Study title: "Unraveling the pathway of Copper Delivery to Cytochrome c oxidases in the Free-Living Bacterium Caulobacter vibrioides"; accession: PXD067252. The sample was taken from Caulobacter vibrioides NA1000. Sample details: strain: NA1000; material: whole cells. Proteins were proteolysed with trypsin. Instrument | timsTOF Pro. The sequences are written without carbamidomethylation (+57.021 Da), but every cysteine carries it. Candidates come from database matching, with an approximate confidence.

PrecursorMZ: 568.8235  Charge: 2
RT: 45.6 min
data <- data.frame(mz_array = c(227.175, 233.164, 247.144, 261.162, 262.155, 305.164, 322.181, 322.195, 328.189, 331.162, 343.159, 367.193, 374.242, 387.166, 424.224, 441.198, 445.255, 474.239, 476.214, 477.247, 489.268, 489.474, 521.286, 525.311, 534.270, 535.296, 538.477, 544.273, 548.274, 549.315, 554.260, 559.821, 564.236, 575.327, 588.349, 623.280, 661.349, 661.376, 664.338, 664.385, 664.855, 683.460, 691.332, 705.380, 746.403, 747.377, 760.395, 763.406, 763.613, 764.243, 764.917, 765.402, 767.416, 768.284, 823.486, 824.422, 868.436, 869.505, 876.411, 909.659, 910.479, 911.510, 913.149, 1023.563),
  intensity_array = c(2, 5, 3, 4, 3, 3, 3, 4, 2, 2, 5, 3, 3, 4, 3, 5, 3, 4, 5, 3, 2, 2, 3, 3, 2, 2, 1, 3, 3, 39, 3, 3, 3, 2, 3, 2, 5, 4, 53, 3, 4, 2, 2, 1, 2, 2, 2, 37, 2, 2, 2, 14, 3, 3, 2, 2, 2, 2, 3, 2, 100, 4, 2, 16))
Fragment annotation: 227.175 b2, 233.164 internal-LF-CO, 247.144 internal-FV, 261.162 internal-LF, 305.164 y2-NH3, 343.159 internal-DNI, 374.242 b3, 476.214 internal-FVDN, 549.315 y4, 559.821 prec-H2O 2+, 588.349 b5, 664.338 y5, 763.406 y6, 910.479 y7, 1023.563 y8
Assignment: LLFVDNIFR, 0.98
Elemental formula: C55H85N13O13 | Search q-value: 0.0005 | Species: Caulobacter vibrioides | Termini: one end was not made by the enzyme